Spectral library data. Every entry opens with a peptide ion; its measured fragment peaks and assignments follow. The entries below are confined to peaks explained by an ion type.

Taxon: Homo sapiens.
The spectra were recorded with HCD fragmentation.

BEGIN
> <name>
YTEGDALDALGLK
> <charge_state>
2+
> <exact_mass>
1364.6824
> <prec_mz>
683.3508
       mz       int       Ion
=============================
  102.055     0.171     imm E
  129.102     0.181   y_1-H2O
  130.086     0.141   y_1-NH3
  136.076     1.000     imm Y
  147.113     0.147       y_1
  171.113     0.076 internal LG
  203.103     0.084 internal TE-CO
  231.097     0.083 internal TE
  237.123     0.507       a_2
  242.150     0.322 internal ALG
  247.107     0.240   b_2-H2O
  265.119     0.222       b_2
  317.218     0.109       y_3
  355.234     0.103 internal ALGL
  501.340     0.121       y_5
  616.362     0.126       y_6
  729.443     0.098       y_7
  800.481     0.129       y_8
  915.507     0.094       y_9
  972.532     0.350      y_10
 1101.578     0.358      y_11
END
ID confidence: 0.99